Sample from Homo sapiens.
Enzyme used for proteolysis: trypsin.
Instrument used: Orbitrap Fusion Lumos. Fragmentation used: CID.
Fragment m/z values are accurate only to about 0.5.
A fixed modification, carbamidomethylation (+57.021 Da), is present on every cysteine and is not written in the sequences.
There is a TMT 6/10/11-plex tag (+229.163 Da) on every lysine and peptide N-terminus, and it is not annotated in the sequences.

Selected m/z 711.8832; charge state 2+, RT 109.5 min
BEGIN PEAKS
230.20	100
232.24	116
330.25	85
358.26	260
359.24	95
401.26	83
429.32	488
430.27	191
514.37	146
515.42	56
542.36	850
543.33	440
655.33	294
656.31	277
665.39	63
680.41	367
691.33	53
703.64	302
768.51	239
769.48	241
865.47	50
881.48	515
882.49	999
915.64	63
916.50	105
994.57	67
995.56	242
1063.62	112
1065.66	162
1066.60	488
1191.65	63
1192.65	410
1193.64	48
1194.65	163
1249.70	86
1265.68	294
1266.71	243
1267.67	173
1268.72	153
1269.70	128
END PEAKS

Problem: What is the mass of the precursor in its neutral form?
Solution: That works out to 1421.752 Da: (m/z − 1.00728) × 2.

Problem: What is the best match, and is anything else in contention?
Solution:
* QAIPEFFEGR (confidence 0.99)

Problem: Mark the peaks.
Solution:
mz,ion
232.24,y2 +GR
655.33,y5 +FFE
881.48,y7 +PE
994.57,y8 +I
1065.66,y9 +A
358.26,b1 +Q
429.32,b2 +A
542.36,b3 +I
768.51,b5 +PE
915.64,b6 +F
1191.65,b8 +FE
330.25,a1
401.26,a2
514.37,a3
430.27,b2 13C

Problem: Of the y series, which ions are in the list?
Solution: y2, y5, y7, y8 and y9.

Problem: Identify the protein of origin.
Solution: Deubiquitinase MYSM1 (MYSM1, Q5VVJ2), residues 392 to 401.

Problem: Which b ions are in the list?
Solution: b1, b2, b3, b5, b6 and b8.